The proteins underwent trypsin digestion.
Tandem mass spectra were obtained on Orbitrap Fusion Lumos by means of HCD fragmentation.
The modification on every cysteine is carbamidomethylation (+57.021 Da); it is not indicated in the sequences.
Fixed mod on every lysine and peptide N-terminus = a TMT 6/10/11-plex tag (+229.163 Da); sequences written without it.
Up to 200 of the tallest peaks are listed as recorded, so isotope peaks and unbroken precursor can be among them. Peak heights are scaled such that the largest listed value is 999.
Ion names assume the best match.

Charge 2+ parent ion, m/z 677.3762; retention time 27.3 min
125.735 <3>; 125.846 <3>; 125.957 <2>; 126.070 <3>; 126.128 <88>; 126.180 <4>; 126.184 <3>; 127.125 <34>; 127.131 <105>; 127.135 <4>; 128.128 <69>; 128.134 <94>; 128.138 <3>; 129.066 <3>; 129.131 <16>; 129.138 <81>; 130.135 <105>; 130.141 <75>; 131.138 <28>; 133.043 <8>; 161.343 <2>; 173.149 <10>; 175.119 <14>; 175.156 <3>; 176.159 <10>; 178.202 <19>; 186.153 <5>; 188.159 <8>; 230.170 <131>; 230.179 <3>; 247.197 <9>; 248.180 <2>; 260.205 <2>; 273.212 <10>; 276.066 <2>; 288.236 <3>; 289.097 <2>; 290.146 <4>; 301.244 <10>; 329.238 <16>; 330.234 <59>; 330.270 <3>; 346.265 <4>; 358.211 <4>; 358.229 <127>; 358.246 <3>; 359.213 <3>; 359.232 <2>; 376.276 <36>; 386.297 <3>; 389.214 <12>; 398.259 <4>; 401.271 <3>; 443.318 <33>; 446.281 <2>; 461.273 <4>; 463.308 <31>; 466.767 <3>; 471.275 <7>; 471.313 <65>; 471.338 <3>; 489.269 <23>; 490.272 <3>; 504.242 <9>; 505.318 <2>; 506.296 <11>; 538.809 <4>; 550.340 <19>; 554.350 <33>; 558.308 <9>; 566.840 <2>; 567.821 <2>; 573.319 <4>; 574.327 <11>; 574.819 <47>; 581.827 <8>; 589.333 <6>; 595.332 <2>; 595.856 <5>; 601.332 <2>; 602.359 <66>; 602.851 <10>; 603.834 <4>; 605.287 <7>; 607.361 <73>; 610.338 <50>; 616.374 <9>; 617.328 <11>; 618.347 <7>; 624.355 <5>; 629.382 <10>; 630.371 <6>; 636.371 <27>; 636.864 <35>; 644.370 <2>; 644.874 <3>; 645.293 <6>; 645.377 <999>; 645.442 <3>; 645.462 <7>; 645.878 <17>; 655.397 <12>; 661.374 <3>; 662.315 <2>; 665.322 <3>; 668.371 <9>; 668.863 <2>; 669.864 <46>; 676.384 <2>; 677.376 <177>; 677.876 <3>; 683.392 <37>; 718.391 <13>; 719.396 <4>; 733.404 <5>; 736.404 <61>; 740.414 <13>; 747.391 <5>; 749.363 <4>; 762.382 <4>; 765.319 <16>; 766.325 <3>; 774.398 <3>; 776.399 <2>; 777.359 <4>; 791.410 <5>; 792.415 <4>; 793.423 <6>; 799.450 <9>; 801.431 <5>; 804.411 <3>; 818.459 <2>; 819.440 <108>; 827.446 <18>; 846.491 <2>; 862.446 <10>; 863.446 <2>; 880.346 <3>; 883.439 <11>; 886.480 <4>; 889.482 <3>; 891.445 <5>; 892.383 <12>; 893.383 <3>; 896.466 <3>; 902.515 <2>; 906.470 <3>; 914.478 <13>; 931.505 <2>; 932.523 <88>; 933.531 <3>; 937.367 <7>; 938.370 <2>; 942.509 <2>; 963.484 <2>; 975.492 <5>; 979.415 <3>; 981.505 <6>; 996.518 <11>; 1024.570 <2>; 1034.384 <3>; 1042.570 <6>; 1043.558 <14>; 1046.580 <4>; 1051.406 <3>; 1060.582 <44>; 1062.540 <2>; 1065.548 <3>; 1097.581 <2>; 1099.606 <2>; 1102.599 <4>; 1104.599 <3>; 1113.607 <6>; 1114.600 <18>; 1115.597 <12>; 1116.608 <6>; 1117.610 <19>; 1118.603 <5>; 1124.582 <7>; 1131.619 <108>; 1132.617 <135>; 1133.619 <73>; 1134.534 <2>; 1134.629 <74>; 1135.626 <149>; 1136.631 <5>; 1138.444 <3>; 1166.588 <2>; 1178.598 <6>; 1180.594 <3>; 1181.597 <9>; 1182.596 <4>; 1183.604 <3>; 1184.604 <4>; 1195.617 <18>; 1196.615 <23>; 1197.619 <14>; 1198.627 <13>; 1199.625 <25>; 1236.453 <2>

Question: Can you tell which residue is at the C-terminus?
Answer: Lysine (K)

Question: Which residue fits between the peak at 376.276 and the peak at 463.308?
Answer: The gap comes to 87.032. The residue that fits is serine (S), residue mass 87.032.

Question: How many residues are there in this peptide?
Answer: Its length is 8 residues.

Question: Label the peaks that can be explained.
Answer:
376.276: y1
463.308: y2
550.340: y3
607.361: y4
736.404: y5
883.439: y6
996.518: y7
358.229: b1
471.313: b2
618.347: b3
747.391: b4
804.411: b5
891.445: b6
446.281: y2-NH3
718.391: y5-H2O
819.440: y6-CH4SO
932.523: y7-CH4SO
554.350: b3-CH4SO
683.392: b4-CH4SO
740.414: b5-CH4SO
827.446: b6-CH4SO
914.478: b7-CH4SO
330.234: a1
443.318: a2
719.396: a4
863.446: a6
645.377: precursor-CH4SO(2+)
668.371: precursor-H2O(2+)
668.863: precursor-NH3(2+)
677.376: precursor(2+)
230.170: cleaved tag
126.128: reporter ion
127.125: reporter ion
127.131: reporter ion
127.135: reporter ion
128.128: reporter ion
128.134: reporter ion
128.138: reporter ion
129.131: reporter ion
129.138: reporter ion
130.135: reporter ion
130.141: reporter ion
131.138: reporter ion
359.232: b1 isotope
645.878: precursor-CH4SO(2+) isotope
677.876: precursor(2+) isotope
933.531: y7-CH4SO isotope

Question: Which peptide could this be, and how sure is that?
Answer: QLM(+15.99)EGSSK [99%]

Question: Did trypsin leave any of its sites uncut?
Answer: Zero missed sites.